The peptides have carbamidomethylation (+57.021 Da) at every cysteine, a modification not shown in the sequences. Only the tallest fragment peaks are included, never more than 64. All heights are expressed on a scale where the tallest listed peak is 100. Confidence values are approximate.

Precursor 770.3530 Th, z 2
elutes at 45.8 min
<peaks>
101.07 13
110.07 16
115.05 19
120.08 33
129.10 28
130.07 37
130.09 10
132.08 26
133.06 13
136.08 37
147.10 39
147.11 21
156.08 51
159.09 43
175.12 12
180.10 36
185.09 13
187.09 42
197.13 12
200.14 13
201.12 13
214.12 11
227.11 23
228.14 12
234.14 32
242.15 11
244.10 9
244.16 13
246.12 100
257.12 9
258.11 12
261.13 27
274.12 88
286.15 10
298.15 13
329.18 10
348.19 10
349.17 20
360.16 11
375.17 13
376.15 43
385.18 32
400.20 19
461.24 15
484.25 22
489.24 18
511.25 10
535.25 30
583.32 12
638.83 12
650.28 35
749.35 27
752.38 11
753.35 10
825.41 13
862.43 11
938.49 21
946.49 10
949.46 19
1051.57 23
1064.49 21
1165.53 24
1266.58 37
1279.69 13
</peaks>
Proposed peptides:
1. SWTTDSLVDWDSK (0.99)
Mods: none
Calculated monoisotopic mass: 1538.6889 Da
Error: +1.7 ppm
Bonds covered: 11 of 12
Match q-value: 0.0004
Termini: one end was not made by the enzyme
Matched peaks: 129.10 [y(1)-H2O], 130.09 [y(1)-NH3], 147.11 [y(1)], 159.09 [immonium W], 234.14 [y(2)], 246.12 [a(2)], 274.12 [b(2)], 349.17 [y(3)], 375.17 [b(3)], 535.25 [y(4)], 650.28 [y(5)], 749.35 [y(6)], 862.43 [y(7)], 949.46 [y(8)], 1064.49 [y(9)], 1165.53 [y(10)], 1266.58 [y(11)]

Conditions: The sample analysed here came from Arabidopsis thaliana. Sample details: material: anthers; time: flower stage 12-15; genotype: QQS overexpression (35S:QQS-GFP); extract: anti-GFP immunoprecipitation. Protein digestion was performed with trypsin. Fragmentation: HCD; instrument: LTQ.